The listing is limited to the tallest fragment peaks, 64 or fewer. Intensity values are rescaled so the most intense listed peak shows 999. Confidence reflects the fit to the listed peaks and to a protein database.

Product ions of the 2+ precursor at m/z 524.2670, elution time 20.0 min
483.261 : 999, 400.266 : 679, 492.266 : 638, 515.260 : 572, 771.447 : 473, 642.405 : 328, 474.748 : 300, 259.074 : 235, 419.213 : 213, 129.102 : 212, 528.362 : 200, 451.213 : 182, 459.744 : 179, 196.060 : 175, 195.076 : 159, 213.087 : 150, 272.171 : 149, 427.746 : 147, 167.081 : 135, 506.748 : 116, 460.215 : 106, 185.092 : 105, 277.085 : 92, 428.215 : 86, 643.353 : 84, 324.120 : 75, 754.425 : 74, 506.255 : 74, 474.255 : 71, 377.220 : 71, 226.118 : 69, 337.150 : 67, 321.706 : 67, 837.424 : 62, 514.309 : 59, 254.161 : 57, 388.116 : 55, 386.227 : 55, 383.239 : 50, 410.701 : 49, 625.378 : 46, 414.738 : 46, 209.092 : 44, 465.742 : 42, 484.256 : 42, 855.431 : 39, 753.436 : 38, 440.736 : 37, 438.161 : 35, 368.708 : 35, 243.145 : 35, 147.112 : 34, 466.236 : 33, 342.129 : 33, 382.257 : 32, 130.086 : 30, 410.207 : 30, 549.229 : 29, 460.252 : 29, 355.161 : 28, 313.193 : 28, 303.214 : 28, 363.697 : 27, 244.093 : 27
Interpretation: EM(+15.99)ENKPRK
Reliability: very high, 99%
Modified residues: oxidation on M2
Molecular formula: C42H74N14O15S
Theoretical neutral mass: 1046.5179 Da
Bond coverage: 7 of 7
Observed mass: 1046.519 Da
Specificity: one end was not made by the enzyme
Matched peaks:
483.261 : 999 <none>, 400.266 : 679 <y3>, 492.266 : 638 <parent-CH4SO²⁺>, 515.260 : 572 <parent-H2O²⁺>, 771.447 : 473 <y6>, 642.405 : 328 <y5>, 474.748 : 300 <none>, 259.074 : 235 <b2-H2O>, 419.213 : 213 <none>, 129.102 : 212 <y1-H2O>, 528.362 : 200 <y4>, 451.213 : 182 <b7²⁺>, 459.744 : 179 <y7²⁺>, 196.060 : 175 <none>, 195.076 : 159 <none>, 213.087 : 150 <b2-CH4SO>, 272.171 : 149 <none>, 427.746 : 147 <y7-CH4SO²⁺>, 167.081 : 135 <none>, 506.748 : 116 <none>, 460.215 : 106 <none>, 185.092 : 105 <none>, 277.085 : 92 <b2>, 428.215 : 86 <none>, 643.353 : 84 <none>, 324.120 : 75 <none>, 754.425 : 74 <y6-NH3>, 506.255 : 74 <none>, 474.255 : 71 <none>, 377.220 : 71 <y6-H2O²⁺>, 226.118 : 69 <none>, 337.150 : 67 <none>, 321.706 : 67 <y5²⁺>, 837.424 : 62 <b7-CH4SO>, 514.309 : 59 <none>, 254.161 : 57 <int PR>, 388.116 : 55 <b3-H2O>, 386.227 : 55 <y6²⁺>, 383.239 : 50 <y3-NH3>, 410.701 : 49 <none>, 625.378 : 46 <y5-NH3>, 414.738 : 46 <none>, 209.092 : 44 <none>, 465.742 : 42 <none>, 484.256 : 42 <none>, 855.431 : 39 <none>, 753.436 : 38 <y6-H2O>, 440.736 : 37 <none>, 438.161 : 35 <none>, 368.708 : 35 <none>, 243.145 : 35 <int NK>, 147.112 : 34 <y1>, 466.236 : 33 <none>, 342.129 : 33 <b3-CH4SO>, 382.257 : 32 <y3-H2O>, 130.086 : 30 <y1-NH3>, 410.207 : 30 <none>, 549.229 : 29 <none>, 460.252 : 29 <none>, 355.161 : 28 <none>, 313.193 : 28 <y5-NH3²⁺>, 303.214 : 28 <y2>, 363.697 : 27 <none>, 244.093 : 27 <int EN>

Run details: Protein cleavage by trypsin. Setup: Orbitrap Exploris 480, HCD.